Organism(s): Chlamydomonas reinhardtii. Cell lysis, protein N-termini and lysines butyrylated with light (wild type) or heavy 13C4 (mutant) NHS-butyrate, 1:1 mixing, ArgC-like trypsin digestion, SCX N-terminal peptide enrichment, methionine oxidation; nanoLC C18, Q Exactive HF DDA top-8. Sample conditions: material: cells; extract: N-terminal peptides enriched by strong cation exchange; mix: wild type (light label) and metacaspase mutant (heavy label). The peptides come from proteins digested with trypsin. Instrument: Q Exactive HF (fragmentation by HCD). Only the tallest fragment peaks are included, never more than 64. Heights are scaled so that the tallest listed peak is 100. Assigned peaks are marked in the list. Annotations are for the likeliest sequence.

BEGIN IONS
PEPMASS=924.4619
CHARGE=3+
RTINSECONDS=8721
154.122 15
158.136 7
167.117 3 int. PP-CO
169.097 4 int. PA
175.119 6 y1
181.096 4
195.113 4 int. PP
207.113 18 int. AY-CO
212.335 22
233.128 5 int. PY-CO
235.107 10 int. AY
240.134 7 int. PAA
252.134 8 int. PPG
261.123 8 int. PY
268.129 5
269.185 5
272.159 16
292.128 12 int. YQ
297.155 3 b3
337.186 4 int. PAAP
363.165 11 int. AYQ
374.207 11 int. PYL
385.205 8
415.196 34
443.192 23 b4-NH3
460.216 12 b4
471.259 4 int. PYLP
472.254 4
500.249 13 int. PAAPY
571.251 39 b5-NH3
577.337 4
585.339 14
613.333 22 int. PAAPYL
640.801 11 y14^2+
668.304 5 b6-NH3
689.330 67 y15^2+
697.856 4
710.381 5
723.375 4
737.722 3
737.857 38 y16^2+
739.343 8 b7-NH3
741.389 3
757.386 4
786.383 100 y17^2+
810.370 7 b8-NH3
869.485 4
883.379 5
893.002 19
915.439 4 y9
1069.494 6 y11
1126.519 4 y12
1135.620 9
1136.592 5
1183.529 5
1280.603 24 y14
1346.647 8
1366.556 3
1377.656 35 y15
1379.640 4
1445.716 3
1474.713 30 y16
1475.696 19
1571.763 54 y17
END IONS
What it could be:
1. QPAYQPAAPYLPPPPGGPGSYGAGYAAR, probability 0.90
Modified residues: none; Theoretical neutral mass: 2770.3503 Da; Error: +4.9 ppm; Bonds covered: 10 of 27; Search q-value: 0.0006; Protein match: Uncharacterized protein (CHLRE_07g313450v5, A0A2K3DII2); Location: 88-115; Neutral mass: 2770.364 Da; Stretches of unproven order: Q1-A3, Q5-L11, P15-G16, P18-G19, S20-A27